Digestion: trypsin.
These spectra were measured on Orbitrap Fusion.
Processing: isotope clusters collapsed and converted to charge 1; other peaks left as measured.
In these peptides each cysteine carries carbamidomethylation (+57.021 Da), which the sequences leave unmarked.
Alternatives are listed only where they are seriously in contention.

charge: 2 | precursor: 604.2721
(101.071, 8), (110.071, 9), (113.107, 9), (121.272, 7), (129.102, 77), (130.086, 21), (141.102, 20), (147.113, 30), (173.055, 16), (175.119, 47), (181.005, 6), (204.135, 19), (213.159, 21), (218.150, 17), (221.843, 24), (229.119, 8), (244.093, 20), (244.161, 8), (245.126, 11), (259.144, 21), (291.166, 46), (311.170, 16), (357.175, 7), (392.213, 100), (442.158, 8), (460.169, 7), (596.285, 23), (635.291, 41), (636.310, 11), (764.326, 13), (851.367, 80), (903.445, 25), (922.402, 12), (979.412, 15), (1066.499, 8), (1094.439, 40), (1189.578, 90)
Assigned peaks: 175.119: y1, 635.291: y5, 764.326: y6, 851.367: y7, 922.402: y8, 979.412: y9, 1094.439: y10, 229.119: b2, 357.175: b4, 244.093: internal-N[Deamidated]GA
Candidates, best first:
1) LN[Deamidated]GASESCVNR, probability 99%
PTMs: deamidation on N2
Formula: C46H78N16O20S
Theoretical neutral mass: 1206.5299 Da
Intensity explained: 30%
Bond coverage: 7 of 10
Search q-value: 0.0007
Observed mass: 1206.530 Da